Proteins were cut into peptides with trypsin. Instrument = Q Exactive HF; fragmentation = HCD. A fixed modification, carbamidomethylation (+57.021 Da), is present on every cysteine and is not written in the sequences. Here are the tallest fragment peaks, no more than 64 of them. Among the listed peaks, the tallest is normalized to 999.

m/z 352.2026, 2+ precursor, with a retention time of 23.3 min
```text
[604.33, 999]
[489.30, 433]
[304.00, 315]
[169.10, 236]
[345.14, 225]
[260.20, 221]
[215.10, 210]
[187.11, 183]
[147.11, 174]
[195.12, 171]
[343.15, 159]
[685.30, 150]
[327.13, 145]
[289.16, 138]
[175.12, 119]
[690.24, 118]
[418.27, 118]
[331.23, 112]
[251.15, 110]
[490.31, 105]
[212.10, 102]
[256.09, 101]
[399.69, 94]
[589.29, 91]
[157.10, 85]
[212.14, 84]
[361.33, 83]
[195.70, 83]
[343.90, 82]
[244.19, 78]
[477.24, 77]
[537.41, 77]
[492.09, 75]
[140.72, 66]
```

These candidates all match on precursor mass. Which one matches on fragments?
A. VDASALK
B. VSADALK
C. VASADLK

Candidate A, VDASALK. Number of matched b and y ions: 7 for A, 5 for B and 3 for C.

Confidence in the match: 99%
Assignments: 147.11 [y1], 187.11 [a2], 215.10 [b2], 260.20 [y2], 331.23 [y3], 345.14 [int(DASA)], 418.27 [y4], 489.30 [y5], 604.33 [y6]